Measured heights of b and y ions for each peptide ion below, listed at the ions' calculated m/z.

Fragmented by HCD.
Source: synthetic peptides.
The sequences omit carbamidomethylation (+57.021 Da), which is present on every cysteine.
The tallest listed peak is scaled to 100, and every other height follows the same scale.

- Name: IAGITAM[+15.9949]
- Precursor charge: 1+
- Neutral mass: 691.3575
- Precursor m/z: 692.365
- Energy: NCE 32
166.05|100[y1] 185.13|16[b2] 237.09|54[y2] 242.15|92[b3] 338.14|73[y3] 355.23|90[b4]
451.22|29[y4] 456.28|40[b5] 527.32|35[b6]

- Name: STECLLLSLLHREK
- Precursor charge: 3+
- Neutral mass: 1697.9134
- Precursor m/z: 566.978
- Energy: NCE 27
147.11|1[y1] 189.09|21[b2] 318.13|2[b3] 398.25|1[y6++] 432.26|2[y3] 441.76|5[y7++]
478.16|2[b4] 498.30|13[y8++] 554.85|19[y9++] 569.32|6[y4] 611.39|21[y10++] 682.40|6[y5]
691.40|52[y11++] 755.92|100[y12++] 795.48|1[y6] 806.45|7[y13++] 882.52|4[y7] 995.60|2[y8]

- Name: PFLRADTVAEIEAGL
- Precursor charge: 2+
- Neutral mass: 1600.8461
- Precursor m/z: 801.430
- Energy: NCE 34
132.10|14[y1] 189.12|21[y2] 245.13|13[b2] 260.16|6[y3] 358.21|1[b3] 389.20|1[y4]
450.75|15[b8++] 486.27|22[b9++] 514.31|4[b4] 550.79|42[b10++] 585.35|3[b5] 607.33|4[b11++]
671.85|2[b12++] 700.38|15[b6] 801.44|23[y8] 900.49|24[b8] 971.53|30[b9] 1100.57|100[b10]
1213.66|11[b11] 1342.70|12[b12] 1413.74|1[b13] 1470.76|2[b14]

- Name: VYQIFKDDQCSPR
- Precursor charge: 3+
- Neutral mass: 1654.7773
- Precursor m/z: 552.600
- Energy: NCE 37
175.12|13[y1] 263.14|20[b2] 272.17|26[y2] 359.20|24[y3] 391.20|16[b3] 503.22|50[y8++]
504.28|2[b4] 519.23|31[y4] 576.76|41[y9++] 633.30|12[y10++] 647.29|58[y5] 649.30|2[b10++]
697.33|4[y11++] 762.32|46[y6] 778.86|4[y12++] 877.35|100[y7] 1005.44|44[y8] 1152.51|47[y9]
1265.59|9[y10]

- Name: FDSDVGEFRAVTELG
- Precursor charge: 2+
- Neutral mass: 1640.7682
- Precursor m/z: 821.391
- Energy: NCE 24
189.12|39[y2] 263.10|33[b2] 318.17|10[y3] 350.13|11[b3] 419.21|26[y4] 465.16|42[b4]
562.75|6[b10++] 564.23|33[b5] 589.31|4[y11++] 612.29|11[b11++] 621.25|4[b6] 662.81|15[b12++]
690.34|7[y13++] 727.33|75[b13++] 745.42|14[y7] 750.29|11[b7] 783.88|47[b14++] 892.49|26[y8]
897.36|4[b8] 1021.53|13[y9] 1053.46|9[b9] 1078.55|100[y10] 1124.50|9[b10] 1177.62|20[y11]
1223.57|64[b11] 1292.65|8[y12] 1324.62|25[b12] 1379.68|12[y13] 1453.66|38[b13] 1494.71|3[y14]

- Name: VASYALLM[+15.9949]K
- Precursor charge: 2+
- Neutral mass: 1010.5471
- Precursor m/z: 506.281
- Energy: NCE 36
147.11|30[y1] 171.11|100[b2] 258.14|25[b3] 294.15|86[y2] 407.23|61[y3] 520.32|37[y4]
591.35|65[y5] 754.42|14[y6] 841.45|24[y7] 912.49|11[y8]

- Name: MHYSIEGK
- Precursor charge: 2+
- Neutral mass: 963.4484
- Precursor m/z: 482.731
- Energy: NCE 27
147.11|5[y1] 204.13|35[y2] 269.11|91[b2] 333.18|9[y3] 417.21|82[y7++] 432.17|17[b3]
446.26|5[y4] 519.20|5[b4] 533.29|21[y5] 632.29|3[b5] 696.36|100[y6] 761.33|10[b6]
818.35|2[b7] 833.42|21[y7]

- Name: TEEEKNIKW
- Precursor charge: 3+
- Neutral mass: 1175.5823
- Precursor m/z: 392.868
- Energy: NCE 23
205.10|27[y1] 231.10|34[b2] 280.66|1[y4++] 333.19|12[y2] 344.71|5[y5++] 360.14|4[b3]
409.23|11[y6++] 446.28|5[y3] 473.75|80[y7++] 486.75|4[b8++] 489.18|3[b4] 538.27|100[y8++]
560.32|10[y4] 617.28|2[b5] 688.41|4[y5] 731.32|2[b6] 817.46|3[y6] 844.40|3[b7]

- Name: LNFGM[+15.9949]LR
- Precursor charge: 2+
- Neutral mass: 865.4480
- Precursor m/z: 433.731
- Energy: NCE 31
175.12|15[y1] 228.13|60[b2] 288.20|12[y2] 320.17|8[y5++] 375.20|3[b3] 435.24|10[y3]
492.26|76[y4] 639.33|100[y5] 753.37|50[y6]

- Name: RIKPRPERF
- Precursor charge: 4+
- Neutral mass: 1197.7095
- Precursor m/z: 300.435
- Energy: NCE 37
166.09|6[y1] 226.12|3[y3++] 270.19|24[b2] 274.64|3[y4++] 322.19|13[y2] 352.70|7[y5++]
398.29|3[b3] 401.22|100[y6++] 451.23|6[y3] 548.28|47[y4]

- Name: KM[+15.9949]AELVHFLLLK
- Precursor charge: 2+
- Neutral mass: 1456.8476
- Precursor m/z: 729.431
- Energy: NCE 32
147.11|68[y1] 260.20|57[y2] 276.14|16[b2] 373.28|24[y3] 413.22|63[b7++] 486.36|21[y4]
486.75|78[b8++] 543.29|100[b9++] 589.30|6[b5] 599.84|51[b10++] 633.43|15[y5] 656.38|12[b11++]
665.38|9[y11++] 688.37|18[b6] 770.49|38[y6] 825.43|15[b7] 869.56|24[y7] 982.64|14[y8]
1085.58|11[b9] 1111.69|15[y9] 1198.67|14[b10] 1311.75|7[b11] 1329.76|14[y11]

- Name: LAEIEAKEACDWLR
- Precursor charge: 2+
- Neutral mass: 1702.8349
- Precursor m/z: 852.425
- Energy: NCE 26
175.12|21[y1] 185.13|26[b2] 288.20|7[y2] 314.17|85[b3] 427.26|23[b4] 474.28|55[y3]
539.26|6[y8++] 556.30|24[b5] 574.78|12[y9++] 589.31|7[y4] 627.33|22[b6] 639.30|19[y10++]
695.84|71[y11++] 749.34|28[y5] 755.43|13[b7] 760.36|61[y12++] 795.88|33[y13++] 820.38|62[y6]
884.47|26[b8] 949.42|100[y7] 955.51|13[b9] 1077.51|62[y8] 1115.54|2[b10] 1148.55|70[y9]
1230.57|27[b11] 1277.59|62[y10] 1390.68|11[y11] 1519.72|2[y12] 1529.73|3[b13]

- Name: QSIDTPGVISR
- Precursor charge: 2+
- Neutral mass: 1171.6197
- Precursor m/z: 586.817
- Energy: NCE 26
175.12|2[y1] 216.10|13[b2] 262.15|7[y2] 314.69|11[y6++] 329.18|6[b3] 365.22|6[y7++]
375.24|14[y3] 444.21|3[b4] 474.30|2[y4] 531.32|7[y5] 545.26|4[b5] 628.38|100[y6]
729.43|25[y7] 844.45|37[y8] 957.54|21[y9] 1044.57|7[y10]

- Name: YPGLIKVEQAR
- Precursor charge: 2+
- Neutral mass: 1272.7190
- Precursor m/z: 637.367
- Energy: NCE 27
175.12|8[y1] 246.16|2[y2] 261.12|8[b2] 318.14|9[b3] 374.21|7[y3] 422.26|2[y7++]
431.23|19[b4] 478.80|4[y8++] 503.26|12[y4] 507.31|33[y9++] 544.31|18[b5] 555.84|100[y10++]
602.33|20[y5] 672.41|7[b6] 730.42|47[y6] 771.48|3[b7] 843.50|42[y7] 900.52|3[b8]
956.59|5[y8] 1013.61|27[y9] 1099.61|2[b10] 1110.66|3[y10]